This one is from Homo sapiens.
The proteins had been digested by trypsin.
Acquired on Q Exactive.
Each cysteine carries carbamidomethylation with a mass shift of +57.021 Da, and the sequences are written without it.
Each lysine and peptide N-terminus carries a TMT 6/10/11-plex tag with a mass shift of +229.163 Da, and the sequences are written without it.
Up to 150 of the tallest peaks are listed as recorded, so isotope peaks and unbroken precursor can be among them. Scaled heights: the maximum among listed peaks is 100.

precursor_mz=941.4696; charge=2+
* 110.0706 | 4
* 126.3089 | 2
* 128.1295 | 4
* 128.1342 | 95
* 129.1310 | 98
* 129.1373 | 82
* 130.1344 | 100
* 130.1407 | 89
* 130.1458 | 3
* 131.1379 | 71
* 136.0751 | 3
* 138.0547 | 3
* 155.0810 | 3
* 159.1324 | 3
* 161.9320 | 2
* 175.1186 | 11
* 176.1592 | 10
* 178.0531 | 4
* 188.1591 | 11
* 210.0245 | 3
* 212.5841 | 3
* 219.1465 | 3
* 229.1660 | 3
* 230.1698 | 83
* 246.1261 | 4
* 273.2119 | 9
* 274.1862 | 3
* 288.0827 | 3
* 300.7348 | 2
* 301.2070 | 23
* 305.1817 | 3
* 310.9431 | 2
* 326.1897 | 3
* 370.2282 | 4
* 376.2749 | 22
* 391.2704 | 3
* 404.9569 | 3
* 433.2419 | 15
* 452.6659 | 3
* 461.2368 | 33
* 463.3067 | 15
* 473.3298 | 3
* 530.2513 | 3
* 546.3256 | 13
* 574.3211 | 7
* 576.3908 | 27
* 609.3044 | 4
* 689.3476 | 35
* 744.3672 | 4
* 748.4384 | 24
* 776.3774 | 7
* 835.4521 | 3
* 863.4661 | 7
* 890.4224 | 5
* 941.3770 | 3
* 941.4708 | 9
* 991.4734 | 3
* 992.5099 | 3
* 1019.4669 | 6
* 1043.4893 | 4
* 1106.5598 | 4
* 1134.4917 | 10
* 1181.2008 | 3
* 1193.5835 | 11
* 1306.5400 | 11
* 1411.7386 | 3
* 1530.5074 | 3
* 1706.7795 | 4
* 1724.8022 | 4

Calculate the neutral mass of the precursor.
1880.925 Da; that is (m/z − 1.00728) times 2.

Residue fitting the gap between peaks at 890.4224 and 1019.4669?
The spacing comes out at 129.0445. That corresponds to glutamate (E), residue mass 129.0426.

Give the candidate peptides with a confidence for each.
{"ACIDSNEDGDLSK": "confident, 99%"}

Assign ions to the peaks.
128.1295: reporter ion
128.1342: reporter ion
129.1310: reporter ion
129.1373: reporter ion
130.1344: reporter ion
130.1407: reporter ion
130.1458: reporter ion
131.1379: reporter ion
230.1698: cleaved tag
273.2119: a1
288.0827: internal DGD
301.2070: b1
376.2749: y1
433.2419: a2
461.2368: b2
463.3067: y2
546.3256: a3
574.3211: b3
576.3908: y3
689.3476: b4
748.4384: y5
776.3774: b5
863.4661: y6
890.4224: b6
941.4708: p^2+
991.4734: a7
992.5099: y7
1019.4669: b7
1106.5598: y8
1134.4917: b8
1193.5835: y9
1306.5400: b10

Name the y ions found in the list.
y1, y2, y3, y5, y6, y7, y8 and y9.

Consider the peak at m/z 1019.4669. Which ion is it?
Identity of m/z 1019.4669: b7 - the first 7 residues (ACIDSNE), charge 1+.

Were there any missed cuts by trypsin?
The peptide contains none.

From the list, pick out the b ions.
b1, b2, b3, b4, b5, b6, b7, b8 and b10.